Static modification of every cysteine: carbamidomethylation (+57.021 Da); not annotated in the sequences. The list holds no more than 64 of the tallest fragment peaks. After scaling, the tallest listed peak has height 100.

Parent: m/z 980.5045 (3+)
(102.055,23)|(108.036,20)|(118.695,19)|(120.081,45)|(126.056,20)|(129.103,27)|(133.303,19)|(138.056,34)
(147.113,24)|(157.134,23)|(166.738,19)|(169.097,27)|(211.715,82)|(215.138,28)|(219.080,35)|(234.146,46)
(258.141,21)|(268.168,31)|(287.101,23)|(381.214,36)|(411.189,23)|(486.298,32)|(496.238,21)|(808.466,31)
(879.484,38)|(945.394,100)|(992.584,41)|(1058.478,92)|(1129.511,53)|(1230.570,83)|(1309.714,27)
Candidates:
- ERPGLAAIALTTDSSILTAIGNDYDFSK [90%]
Modified residues: none | Chemical formula: C129H207N33O45 | Monoisotopic mass: 2938.4924 Da | Precursor error: -0.2 ppm | Bond coverage: 11 of 27 | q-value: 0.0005 | Protein match: Phosphoheptose isomerase (gmhA2, Q0K5T5) | Organism: Cupriavidus necator | Precursor neutral mass: 2938.492 Da | Residues the ladder does not order: E1-I8, A9-L10, T11-D13, S14-L17, G21-Y24
Fragment matches: 147.113 [y1] | 234.146 [y2] | 381.214 [y3] | 496.238 [y4] | 945.394 [y8] | 1058.478 [y9] | 1129.511 [y10] | 1230.570 [y11] | 808.466 [b8] | 992.584 [b10] | 1309.714 [b13] | 129.103 [y1-H2O] | 102.055 [a1] | 215.138 [int(LT)] | 287.101 [int(GND)] | 120.081 [F immonium]

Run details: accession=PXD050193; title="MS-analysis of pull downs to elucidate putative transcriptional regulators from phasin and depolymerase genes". Source species: Cupriavidus necator H16. Promoter pull-down assays with crude protein extracts of a Ralstonia eutropha (Cupriavidus necator) H16-derived PHA copolymer-producing strain were used to find putative transcriptional regulators of the phasin gene phaP1 and the depolymerase genes phaZ3 and phaZ5. Extracts came from the growth phase (24 h, basal PHA) and the PHA-accumulation phase (72 h) on canola oil. Experimental condition: strain: Re2058/pCB113 (derived from H16); material: promoter pull-down eluate from crude protein extract; medium: mineral salts medium with canola oil and urea; treatment: promoter DNA pull-down. Protease for the digest: trypsin. The mass spectrometer was Q Exactive HF. These are deconvoluted peaks, so an ion of higher charge, the precursor included, can appear at its 1+ m/z.